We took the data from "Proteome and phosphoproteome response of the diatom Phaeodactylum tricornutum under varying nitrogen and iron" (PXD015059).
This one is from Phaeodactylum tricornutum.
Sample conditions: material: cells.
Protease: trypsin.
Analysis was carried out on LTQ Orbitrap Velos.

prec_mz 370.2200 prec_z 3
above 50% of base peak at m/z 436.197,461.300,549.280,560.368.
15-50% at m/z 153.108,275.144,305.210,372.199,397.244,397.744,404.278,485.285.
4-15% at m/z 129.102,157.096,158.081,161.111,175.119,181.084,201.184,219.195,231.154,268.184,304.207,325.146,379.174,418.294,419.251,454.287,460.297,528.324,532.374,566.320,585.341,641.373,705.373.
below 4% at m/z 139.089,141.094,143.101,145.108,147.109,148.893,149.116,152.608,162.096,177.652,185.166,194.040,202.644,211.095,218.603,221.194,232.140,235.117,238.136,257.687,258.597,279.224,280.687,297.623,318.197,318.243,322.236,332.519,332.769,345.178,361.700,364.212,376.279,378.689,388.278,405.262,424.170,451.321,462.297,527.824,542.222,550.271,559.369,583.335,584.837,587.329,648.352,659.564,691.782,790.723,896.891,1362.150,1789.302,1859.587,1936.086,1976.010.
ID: (+304.21)-VGVIGM(+15.99)GR
Assignment confidence: 0.99
Mods: an iTRAQ 8-plex tag on the N-terminus and oxidation on M6
Precursor mass error: +0.4 ppm
Protein match: Gfo/Idh/MocA-like oxidoreductase N-terminal domain-containing protein (PTTT1_LOCUS8207, A0A8J9SPY9)
Position in protein: 14-21
Organism: Phaeodactylum tricornutum
Observed mass: 1107.638 Da
What each peak is: GV-CO internal (129.102), GV internal (157.096), y1 (175.119), y4++ (218.603), y2 (232.140), y5++ (275.144), tag ion (305.210), parent-H2O+++ (364.212), y4-CH4SO (372.199), a1 (376.279), y3 (379.174), b1 (404.278), y4 (436.197), b2 (461.300), y5-CH4SO (485.285), a3 (532.374), y5 (549.280), b3 (560.368), y7-CH4SO (641.373), y6 (648.352), y7 (705.373)